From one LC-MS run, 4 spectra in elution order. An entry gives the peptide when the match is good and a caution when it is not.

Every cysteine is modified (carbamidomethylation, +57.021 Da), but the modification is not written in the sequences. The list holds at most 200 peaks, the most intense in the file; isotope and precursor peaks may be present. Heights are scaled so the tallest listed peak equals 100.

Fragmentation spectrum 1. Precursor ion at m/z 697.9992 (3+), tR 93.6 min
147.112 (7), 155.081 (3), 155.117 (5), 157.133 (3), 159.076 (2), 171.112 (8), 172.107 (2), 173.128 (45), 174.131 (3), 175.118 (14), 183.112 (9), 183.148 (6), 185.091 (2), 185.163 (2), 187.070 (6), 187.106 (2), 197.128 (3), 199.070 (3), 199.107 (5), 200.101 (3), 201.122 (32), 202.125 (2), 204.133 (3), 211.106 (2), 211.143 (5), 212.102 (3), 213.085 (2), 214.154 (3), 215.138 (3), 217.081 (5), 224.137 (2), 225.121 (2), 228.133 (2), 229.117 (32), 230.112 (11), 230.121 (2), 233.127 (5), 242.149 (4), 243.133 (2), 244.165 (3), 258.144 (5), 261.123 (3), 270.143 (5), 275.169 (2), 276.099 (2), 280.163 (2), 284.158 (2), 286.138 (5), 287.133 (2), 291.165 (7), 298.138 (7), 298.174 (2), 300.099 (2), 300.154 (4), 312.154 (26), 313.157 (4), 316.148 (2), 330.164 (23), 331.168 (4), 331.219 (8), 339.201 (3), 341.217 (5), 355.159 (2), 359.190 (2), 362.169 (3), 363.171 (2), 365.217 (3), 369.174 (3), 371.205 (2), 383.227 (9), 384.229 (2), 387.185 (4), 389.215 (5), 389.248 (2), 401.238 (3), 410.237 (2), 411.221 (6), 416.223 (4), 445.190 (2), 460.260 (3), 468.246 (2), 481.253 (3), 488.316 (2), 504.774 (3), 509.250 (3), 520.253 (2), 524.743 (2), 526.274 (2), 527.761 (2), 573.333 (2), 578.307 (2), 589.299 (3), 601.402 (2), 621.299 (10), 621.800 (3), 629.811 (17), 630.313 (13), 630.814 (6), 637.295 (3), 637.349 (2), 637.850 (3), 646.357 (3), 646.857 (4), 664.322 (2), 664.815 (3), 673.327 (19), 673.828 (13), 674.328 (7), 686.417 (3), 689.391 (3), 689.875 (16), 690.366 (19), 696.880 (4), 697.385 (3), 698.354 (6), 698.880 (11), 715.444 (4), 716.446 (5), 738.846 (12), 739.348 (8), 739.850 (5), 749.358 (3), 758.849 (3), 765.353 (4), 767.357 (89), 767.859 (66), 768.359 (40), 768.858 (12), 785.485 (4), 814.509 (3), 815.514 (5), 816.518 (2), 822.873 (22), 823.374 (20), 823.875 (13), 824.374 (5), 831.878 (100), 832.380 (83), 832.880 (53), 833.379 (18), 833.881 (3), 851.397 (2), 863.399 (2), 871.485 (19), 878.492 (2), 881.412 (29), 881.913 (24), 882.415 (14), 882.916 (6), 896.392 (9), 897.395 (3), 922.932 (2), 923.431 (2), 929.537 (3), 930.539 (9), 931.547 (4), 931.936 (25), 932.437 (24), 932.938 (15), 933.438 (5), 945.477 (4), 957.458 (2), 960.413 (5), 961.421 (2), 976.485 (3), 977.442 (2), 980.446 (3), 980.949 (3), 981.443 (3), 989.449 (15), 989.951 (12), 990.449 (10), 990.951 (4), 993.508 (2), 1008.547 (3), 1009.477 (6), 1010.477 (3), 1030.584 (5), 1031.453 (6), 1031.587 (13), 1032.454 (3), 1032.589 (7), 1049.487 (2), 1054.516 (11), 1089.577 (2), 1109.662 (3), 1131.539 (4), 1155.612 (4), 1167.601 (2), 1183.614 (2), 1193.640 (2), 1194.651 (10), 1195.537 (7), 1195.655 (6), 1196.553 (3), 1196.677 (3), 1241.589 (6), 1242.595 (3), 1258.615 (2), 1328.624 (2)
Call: unknown
Neutral mass: 2090.976 Da

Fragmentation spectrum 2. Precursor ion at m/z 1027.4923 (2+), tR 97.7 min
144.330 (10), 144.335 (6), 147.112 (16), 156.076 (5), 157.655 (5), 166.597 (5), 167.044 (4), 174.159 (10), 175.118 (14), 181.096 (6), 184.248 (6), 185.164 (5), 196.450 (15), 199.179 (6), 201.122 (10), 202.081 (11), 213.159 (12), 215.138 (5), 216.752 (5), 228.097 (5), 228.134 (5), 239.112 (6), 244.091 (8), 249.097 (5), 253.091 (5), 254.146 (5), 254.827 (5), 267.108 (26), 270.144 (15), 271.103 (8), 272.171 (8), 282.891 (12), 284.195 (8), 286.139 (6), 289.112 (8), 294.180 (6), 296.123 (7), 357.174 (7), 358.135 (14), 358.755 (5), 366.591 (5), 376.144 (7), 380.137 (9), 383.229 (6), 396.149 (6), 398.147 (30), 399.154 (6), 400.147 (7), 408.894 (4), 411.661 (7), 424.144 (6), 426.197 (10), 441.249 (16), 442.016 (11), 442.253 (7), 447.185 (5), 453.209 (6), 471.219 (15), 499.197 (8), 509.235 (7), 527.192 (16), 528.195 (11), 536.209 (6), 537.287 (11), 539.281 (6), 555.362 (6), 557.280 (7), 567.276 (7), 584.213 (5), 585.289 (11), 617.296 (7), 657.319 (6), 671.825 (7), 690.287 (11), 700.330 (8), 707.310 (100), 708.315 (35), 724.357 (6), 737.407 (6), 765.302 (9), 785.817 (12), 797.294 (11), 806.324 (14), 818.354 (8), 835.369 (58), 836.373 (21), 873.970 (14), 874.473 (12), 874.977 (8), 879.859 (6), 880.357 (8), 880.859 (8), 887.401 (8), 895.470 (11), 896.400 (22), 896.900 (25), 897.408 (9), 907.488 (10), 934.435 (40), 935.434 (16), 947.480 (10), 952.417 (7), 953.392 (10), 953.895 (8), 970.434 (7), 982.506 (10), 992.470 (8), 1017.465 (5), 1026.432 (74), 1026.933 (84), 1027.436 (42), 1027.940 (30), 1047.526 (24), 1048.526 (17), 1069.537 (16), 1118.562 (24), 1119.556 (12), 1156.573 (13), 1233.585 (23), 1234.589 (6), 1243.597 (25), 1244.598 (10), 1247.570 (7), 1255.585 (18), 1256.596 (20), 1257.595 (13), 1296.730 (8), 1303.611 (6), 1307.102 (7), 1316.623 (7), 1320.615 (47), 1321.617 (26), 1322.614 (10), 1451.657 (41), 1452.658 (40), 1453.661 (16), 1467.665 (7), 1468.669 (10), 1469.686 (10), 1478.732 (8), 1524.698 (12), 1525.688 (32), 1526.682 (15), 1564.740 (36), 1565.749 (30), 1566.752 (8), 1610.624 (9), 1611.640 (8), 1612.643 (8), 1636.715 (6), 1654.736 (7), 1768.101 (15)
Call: SNSSLLMSDALVQPSSTCR via the M+1 peak (confidence 0.90)
PTMs: only the fixed ones
Molecular formula: C82H141N25O32S2
Intensity explained: 36%
Neutral mass: 2052.970 Da (M+1 peak)
Peak annotations: y1 (175.12), y6 (707.31), y7 (835.37), y8 (934.44), y9 (1047.53), y10 (1118.56), y11 (1233.59), y11^2 (617.30), y12 (1320.62), y13 (1451.66), y14 (1564.74), b2 (202.08), b3 (289.11), b4 (376.14), y6-17 (690.29), b3-18 (271.10), b4-18 (358.14), b5-18 (471.22), b6-17 (585.29), int(ALV) (284.20), int(LMSD) (447.19), y6 13C (708.32), y7 13C (836.37), y8 13C (935.43), y9 13C (1048.53), y10 13C (1119.56), y11 13C (1234.59), y12 13C (1321.62), y12 13C2 (1322.61), y13 13C (1452.66), y13 13C2 (1453.66), y14 13C (1565.75), y14 13C2 (1566.75)

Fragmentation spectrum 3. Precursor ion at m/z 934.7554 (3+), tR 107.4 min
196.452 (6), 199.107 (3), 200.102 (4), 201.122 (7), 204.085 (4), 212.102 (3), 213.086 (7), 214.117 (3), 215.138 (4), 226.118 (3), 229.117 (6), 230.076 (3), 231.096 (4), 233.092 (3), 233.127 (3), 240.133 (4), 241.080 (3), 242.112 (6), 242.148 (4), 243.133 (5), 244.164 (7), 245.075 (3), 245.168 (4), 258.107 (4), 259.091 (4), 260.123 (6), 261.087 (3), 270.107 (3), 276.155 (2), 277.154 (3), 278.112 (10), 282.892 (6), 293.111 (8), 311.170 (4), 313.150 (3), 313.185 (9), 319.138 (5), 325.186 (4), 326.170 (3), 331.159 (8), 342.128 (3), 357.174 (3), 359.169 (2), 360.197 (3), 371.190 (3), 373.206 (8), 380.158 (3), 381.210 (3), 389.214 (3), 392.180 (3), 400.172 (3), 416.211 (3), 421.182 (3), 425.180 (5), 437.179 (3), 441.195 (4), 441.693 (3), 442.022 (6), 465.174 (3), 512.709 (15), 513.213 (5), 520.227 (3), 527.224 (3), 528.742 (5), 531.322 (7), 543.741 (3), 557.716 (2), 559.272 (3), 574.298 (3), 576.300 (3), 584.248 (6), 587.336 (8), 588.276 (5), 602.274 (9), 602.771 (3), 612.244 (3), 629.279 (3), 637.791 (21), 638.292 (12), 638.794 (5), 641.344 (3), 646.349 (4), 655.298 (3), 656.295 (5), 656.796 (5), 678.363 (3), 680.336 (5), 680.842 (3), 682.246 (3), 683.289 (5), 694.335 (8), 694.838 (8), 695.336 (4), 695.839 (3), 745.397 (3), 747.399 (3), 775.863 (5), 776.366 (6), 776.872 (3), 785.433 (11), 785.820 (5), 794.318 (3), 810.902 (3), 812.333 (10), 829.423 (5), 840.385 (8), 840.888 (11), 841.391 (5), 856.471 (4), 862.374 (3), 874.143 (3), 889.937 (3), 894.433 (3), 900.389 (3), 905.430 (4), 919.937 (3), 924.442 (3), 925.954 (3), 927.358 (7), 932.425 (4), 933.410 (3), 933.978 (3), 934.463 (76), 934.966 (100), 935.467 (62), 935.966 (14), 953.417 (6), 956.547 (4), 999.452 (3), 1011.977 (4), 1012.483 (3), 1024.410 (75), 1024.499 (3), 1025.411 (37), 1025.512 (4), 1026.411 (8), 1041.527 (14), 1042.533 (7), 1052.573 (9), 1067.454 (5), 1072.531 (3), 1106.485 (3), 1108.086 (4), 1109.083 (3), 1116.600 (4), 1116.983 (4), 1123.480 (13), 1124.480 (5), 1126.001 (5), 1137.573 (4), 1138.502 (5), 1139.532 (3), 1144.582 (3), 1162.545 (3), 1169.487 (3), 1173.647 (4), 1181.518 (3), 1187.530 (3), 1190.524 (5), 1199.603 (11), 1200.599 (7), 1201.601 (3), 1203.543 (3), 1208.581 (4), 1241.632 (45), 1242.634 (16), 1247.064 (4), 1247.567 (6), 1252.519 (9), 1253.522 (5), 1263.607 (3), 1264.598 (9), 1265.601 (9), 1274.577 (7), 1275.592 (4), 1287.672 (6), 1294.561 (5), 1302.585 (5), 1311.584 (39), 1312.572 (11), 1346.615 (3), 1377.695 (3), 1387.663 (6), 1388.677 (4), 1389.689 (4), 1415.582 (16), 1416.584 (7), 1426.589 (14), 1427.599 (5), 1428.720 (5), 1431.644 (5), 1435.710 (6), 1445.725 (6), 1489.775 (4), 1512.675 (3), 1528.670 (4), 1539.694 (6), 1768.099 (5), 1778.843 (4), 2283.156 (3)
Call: KTGEDMHTVGFAIYEVPDEYCGQR (confidence 0.90)
PTMs: only the fixed ones
Molecular formula: C121H180N32O41S2
Intensity explained: 29%
Neutral mass: 2801.244 Da
Peak annotations: y3 (360.20), y4 (520.23), y5 (683.29), y6 (812.33), y7 (927.36), y8 (1024.41), y8^2 (512.71), y9 (1123.48), y10 (1252.52), y11 (1415.58), y12 (1528.67), b4 (416.21), b7^2 (400.17), b8 (900.39), b9 (999.45), b10^2 (528.74), b11 (1203.54), b11^2 (602.27), b12 (1274.58), b12^2 (637.79), b13 (1387.66), b13^2 (694.34), b14^2 (775.86), b15^2 (840.39), b16 (1778.84), y6-18 (794.32), b12-17^2 (629.28), int(EVP) (326.17), int(PDE) (342.13), int(GFAI) (389.21), int(YEV) (392.18), int(EVPD) (441.20), y8^2 13C (513.21), b11^2 13C (602.77), b12^2 13C (638.29), b12^2 13C2 (638.79), b13^2 13C (694.84), b13^2 13C2 (695.34), b13^2 13C3 (695.84), b14^2 13C (776.37), b14^2 13C2 (776.87), b15^2 13C (840.89), b15^2 13C2 (841.39), y8 13C (1025.41), y8 13C2 (1026.41), y9 13C (1124.48), y10 13C (1253.52), b13 13C (1388.68), b13 13C2 (1389.69), y11 13C (1416.58)

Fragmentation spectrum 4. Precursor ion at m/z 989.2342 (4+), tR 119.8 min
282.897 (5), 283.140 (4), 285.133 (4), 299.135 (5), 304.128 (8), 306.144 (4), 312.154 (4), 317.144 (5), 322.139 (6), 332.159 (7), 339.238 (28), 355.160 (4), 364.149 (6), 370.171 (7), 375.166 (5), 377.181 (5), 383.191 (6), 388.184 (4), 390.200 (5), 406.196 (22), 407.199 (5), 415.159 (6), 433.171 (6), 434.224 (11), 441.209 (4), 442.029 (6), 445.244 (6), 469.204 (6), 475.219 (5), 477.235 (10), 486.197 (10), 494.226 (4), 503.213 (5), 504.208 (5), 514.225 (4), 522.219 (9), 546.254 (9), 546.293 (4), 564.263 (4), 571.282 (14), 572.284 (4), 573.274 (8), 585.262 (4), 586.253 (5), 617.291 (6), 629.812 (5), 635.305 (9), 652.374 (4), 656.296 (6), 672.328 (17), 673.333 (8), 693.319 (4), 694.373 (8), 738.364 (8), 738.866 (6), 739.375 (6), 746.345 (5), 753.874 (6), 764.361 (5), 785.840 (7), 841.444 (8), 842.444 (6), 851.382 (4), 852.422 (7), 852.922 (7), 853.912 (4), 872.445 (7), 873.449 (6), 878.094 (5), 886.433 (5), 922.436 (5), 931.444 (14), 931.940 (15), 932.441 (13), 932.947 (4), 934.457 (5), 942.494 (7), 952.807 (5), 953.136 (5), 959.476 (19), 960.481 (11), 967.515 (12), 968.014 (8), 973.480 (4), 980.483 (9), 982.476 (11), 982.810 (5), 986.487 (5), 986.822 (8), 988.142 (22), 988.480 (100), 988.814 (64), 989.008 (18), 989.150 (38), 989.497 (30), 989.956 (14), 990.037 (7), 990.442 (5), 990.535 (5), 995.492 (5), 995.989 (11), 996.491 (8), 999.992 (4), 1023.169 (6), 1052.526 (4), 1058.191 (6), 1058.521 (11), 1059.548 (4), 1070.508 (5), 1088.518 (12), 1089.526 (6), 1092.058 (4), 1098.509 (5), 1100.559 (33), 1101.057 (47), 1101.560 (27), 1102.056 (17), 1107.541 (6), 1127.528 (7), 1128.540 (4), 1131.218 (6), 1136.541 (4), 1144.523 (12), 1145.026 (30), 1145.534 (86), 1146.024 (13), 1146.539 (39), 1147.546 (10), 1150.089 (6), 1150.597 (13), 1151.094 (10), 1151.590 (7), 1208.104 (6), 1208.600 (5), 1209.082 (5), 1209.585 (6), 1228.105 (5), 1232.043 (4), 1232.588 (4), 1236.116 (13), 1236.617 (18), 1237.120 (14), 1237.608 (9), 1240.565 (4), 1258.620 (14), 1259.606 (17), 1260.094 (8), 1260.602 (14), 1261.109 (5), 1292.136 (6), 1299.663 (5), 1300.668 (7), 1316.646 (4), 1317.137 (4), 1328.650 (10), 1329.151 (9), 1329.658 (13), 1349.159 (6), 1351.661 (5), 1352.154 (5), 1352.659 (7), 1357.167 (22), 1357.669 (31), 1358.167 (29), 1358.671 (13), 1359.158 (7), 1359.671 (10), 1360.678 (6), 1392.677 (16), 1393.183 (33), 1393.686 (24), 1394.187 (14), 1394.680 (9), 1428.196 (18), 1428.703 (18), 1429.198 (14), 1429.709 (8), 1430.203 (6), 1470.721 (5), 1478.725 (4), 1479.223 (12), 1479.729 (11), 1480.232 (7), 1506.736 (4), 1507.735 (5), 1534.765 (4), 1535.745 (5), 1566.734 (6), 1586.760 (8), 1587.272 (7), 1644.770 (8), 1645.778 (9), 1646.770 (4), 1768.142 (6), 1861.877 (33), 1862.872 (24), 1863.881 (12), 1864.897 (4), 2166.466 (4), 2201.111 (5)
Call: unassigned
Neutral mass: 3952.908 Da

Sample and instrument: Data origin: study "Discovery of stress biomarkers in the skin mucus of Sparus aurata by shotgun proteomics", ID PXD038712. Sampled organism(s): Sparus aurata. The sample: material: skin mucus; treatment: hypoxia. The sample was digested using trypsin. The experiment used Q Exactive as its mass spectrometer.